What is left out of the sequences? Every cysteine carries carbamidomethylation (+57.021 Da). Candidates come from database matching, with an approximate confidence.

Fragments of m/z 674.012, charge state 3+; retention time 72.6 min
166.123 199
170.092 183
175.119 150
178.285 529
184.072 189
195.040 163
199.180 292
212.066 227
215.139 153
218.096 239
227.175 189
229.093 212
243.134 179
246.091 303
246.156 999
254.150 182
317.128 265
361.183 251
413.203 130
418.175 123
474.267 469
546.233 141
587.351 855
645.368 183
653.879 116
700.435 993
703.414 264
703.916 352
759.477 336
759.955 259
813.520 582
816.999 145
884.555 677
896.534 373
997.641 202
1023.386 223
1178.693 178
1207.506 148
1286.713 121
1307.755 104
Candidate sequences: {"NMATGASTCELAILLIDAR": 0.99}
Formula: C84H146N24O29S2
Monoisotopic mass: 2019.0129 Da
Cleavages seen: 14 of 18
Protein: Sulfate adenylyltransferase subunit 1 (cysN, Q8X7X7)
Residues: 123-141
Organism: Escherichia coli
Order not fixed by the main ion series: N1-M2, G5-A6, S7-T8, C9-E10
Fragment assignments: [(246.156, "y2"), (700.435, "y6"), (587.351, "y5"), (884.555, "y8"), (813.520, "y7"), (474.267, "y4"), (246.091, "b2"), (199.180, "IL-CO internal"), (317.128, "b3"), (361.183, "y3"), (218.096, "a2"), (1023.386, "b10"), (997.641, "y9"), (227.175, "IL internal"), (243.134, "EL internal"), (215.139, "EL-CO internal"), (175.119, "y1"), (1207.506, "b12"), (546.233, "b6"), (418.175, "b4"), (1286.713, "y11")]

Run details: In terms of species, the sample is from Escherichia coli. Conditions of this sample: run type: fraction series; strain: K12; material: affinity pull-down eluate from cell lysate; genotype: SPA-tagged nusG; treatment: anti-FLAG pull-down, bait NusG; extract: sulfo-SDA crosslinked tryptic peptides, peptide size exclusion fraction; fraction: SEC fraction 08. The sample was digested using trypsin. The instrument in this experiment was Orbitrap Fusion Lumos.